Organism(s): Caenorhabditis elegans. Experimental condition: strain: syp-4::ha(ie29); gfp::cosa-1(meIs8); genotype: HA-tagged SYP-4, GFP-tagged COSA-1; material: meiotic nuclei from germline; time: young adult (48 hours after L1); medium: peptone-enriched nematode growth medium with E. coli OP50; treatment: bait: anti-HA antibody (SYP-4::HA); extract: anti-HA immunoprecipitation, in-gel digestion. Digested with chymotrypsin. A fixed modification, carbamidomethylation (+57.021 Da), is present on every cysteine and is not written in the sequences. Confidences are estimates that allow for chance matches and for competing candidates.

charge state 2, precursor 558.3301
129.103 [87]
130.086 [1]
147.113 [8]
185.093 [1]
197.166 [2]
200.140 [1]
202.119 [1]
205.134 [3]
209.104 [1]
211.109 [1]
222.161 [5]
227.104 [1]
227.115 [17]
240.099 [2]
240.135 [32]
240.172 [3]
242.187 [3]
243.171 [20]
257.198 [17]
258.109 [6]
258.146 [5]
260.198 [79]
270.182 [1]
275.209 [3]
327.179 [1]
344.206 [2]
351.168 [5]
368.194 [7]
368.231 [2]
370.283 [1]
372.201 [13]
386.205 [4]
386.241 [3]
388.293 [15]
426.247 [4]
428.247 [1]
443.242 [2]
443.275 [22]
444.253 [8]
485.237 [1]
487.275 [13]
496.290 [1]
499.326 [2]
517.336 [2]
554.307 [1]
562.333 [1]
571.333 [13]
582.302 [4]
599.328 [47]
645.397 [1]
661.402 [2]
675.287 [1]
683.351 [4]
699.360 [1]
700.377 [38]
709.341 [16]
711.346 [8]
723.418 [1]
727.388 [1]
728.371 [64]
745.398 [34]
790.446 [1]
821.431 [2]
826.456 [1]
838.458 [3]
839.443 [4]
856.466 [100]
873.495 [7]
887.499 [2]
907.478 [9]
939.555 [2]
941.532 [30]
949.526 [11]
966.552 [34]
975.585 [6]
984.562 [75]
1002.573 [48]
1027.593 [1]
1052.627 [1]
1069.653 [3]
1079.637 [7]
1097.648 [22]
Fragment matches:
m/z 856.466: b7
m/z 260.198: y2
m/z 984.562: b8
m/z 728.371: b6
m/z 599.328: b5
m/z 700.377: a6
m/z 966.552: b8-H2O
m/z 240.135: internal EK-H2O
m/z 243.171: y2-NH3
m/z 227.115: b2-NH3
m/z 257.198: internal KK
m/z 388.293: y3
m/z 571.333: a5
m/z 372.201: b3
m/z 711.346: b6-NH3
m/z 368.194: internal QEK-H2O
m/z 258.109: internal QE
m/z 258.146: internal EK
m/z 582.302: b5-NH3
m/z 386.205: internal QEK
m/z 839.443: b7-NH3
m/z 838.458: b7-H2O
m/z 386.241: internal EKK
m/z 242.187: y2-H2O
m/z 344.206: a3
m/z 517.336: y4
m/z 240.099: internal QE-H2O
m/z 499.326: y4-H2O
m/z 368.231: internal EKK-H2O
m/z 370.283: y3-H2O
m/z 485.237: internal QVQE
m/z 645.397: y5
Likeliest peptide: SRQVQEKKL
Posterior probability: 0.99
Could also be: none
PTMs: none
Elemental formula: C47H86N16O15
Error: -0.2 ppm
Explained intensity: 61%
Backbone bonds with an ion: 6 of 8
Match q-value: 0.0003
From protein: Synaptonemal complex protein 4 (syp-4, Q9N5K3)
Species: Caenorhabditis elegans
Measured neutral mass: 1114.646 Da
Stretches of unproven order: S1-Q3